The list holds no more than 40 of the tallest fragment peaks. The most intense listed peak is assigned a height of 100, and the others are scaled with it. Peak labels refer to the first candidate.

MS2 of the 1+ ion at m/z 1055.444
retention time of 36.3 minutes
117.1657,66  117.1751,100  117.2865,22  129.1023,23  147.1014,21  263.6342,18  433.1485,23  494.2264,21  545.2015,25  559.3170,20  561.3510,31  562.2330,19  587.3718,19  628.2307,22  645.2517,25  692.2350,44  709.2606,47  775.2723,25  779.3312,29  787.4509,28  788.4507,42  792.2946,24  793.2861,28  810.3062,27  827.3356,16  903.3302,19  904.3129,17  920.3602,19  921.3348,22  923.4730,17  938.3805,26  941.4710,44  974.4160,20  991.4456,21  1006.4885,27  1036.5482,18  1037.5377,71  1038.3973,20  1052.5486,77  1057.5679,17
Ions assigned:
mz,ion
709.2606,b(6)+
692.2350,b(6)-NH3+
779.3312,y(7)+
793.2861,b(7)-NH3+
810.3062,b(7)+
545.2015,b(5)-NH3+
792.2946,b(7)-H2O+
433.1485,NGNM(+15.99) internal
921.3348,b(8)-NH3+
494.2264,y(4)+
991.4456,precursor-CH4SO+
920.3602,b(8)-H2O+
562.2330,b(5)+
Hits:
#1 FENGNM(+15.99)TQV, probability 99%
Mods: oxidation on M6 | Formula: C43H66N12O17S | Calculated monoisotopic mass: 1054.4390 Da | Explained intensity: 29% | Bonds covered: 4 of 8 | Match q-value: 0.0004 | From protein: Calponin-3 (CNN3, Q15417) | Position in protein: 110-118 | Species: Homo sapiens

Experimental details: Sample from Homo sapiens. Sample details: strain: HMy2.C1R transfected with HLA-B*40:02; material: B lymphoblastoid cells; extract: HLA class I-bound peptides (W6/32 immunoaffinity, acid elution). The peptides were not produced by a protease digestion step. The measurements used Q Exactive as the mass spectrometer and HCD for fragmentation.